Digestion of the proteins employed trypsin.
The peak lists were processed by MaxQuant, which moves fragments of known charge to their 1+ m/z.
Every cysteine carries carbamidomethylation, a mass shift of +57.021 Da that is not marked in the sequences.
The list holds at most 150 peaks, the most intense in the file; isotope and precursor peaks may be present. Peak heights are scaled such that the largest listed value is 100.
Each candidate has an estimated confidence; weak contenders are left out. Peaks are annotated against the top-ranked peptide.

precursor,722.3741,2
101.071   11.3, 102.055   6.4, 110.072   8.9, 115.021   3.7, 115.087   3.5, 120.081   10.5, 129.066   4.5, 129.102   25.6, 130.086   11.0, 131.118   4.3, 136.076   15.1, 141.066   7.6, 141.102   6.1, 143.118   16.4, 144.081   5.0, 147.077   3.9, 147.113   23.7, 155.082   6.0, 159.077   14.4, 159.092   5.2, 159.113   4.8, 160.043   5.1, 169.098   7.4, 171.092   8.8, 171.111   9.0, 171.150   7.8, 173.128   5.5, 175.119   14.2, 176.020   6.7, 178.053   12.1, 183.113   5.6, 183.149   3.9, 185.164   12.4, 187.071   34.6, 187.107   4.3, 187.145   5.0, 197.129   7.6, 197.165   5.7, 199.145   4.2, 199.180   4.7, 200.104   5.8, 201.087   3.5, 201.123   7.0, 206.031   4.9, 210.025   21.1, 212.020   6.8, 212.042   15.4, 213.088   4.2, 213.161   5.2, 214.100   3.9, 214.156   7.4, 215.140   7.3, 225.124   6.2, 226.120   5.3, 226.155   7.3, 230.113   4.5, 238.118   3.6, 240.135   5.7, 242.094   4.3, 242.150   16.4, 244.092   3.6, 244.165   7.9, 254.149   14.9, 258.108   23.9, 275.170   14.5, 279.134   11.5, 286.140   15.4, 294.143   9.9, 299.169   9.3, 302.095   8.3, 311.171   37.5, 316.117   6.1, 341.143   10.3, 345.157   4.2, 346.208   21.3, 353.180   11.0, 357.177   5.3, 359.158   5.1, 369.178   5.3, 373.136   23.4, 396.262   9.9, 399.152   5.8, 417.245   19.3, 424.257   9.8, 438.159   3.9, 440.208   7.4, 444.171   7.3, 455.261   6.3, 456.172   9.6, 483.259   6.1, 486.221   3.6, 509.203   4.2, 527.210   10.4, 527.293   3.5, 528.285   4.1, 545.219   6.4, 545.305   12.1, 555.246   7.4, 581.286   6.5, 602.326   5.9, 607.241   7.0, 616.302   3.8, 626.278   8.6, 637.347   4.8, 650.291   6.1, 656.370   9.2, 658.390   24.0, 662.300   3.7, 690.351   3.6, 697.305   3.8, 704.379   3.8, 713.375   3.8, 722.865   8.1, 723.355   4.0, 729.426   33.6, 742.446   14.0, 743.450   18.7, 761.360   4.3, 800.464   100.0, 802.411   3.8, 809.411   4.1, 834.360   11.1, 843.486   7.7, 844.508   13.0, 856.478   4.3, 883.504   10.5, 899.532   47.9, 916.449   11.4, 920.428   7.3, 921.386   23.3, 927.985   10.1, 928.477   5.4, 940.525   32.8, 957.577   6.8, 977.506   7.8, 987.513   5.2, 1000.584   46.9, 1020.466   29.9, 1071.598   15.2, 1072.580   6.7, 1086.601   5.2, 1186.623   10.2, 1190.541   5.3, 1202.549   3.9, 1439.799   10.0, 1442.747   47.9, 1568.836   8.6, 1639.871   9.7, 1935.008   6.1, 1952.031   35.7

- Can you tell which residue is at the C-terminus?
  K, lysine.

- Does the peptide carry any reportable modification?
  No, nothing to report.

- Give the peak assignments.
  y1 at 147.113, y3 at 275.170, y4 at 346.208, y5 at 417.245, y6 at 545.305, y7 at 658.390, y8 at 729.426, y9 at 800.464, y10 at 899.532, y11 at 1000.584, b2 at 187.071, b3 at 258.108, b4 at 373.136, b5 at 444.171, b6 at 545.219, y1-18 at 129.102, y1-17 at 130.086, y2-17 at 201.123, b6-18 at 527.210, b7-18 at 626.278, a2 at 159.077, a3 at 230.113, precursor-18(2+) at 713.375, int AAG at 200.104, int VAA at 242.150, int ADAT at 359.158, imm Q at 101.071

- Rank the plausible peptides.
  ADADATVAALQAAGAK, 0.99

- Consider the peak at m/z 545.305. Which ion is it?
  The signal at m/z 545.305 is annotated y6: the last 6 residues (QAAGAK), charge 1+.

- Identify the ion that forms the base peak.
  At m/z 800.464 the ion is y9, which denotes the last 9 residues (AALQAAGAK), charge 1+.

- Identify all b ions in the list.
  b2, b3, b4, b5 and b6.